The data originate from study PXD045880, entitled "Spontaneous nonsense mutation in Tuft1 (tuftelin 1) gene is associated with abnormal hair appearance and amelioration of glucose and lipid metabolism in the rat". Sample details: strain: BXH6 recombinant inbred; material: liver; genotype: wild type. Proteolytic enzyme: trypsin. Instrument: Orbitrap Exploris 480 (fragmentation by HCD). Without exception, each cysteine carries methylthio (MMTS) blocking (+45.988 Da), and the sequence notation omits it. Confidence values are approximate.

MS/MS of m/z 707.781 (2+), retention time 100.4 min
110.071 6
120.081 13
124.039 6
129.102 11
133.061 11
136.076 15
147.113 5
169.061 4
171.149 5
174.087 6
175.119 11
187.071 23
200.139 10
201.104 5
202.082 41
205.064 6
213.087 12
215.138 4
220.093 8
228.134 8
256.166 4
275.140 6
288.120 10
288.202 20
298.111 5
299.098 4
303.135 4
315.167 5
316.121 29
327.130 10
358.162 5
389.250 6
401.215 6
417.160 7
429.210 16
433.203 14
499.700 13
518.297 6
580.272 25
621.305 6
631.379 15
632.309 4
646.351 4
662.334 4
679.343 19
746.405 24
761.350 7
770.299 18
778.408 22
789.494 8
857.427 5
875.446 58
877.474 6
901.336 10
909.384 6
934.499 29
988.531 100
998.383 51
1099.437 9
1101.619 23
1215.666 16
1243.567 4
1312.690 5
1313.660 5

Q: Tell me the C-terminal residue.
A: The residue is arginine (R).

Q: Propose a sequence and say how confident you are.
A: (+42.01)-SGETPMCSMDLR (secure)

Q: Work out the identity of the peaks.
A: 175.119 -> y1 | 288.202 -> y2 | 621.305 -> y5 | 770.299 -> y6 | 901.336 -> y7 | 998.383 -> y8 | 499.700 -> y8(2+) | 1099.437 -> y9 | 187.071 -> b2 | 417.160 -> b4 | 169.061 -> b2-H2O | 288.120 -> a3

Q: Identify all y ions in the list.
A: y1, y2, y5, y6, y7, y8 and y9.

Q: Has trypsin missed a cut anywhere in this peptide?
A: None were missed.

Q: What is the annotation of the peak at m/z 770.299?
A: m/z 770.299 is assigned as y6, that is, the last 6 residues (CSMDLR), charge 1+.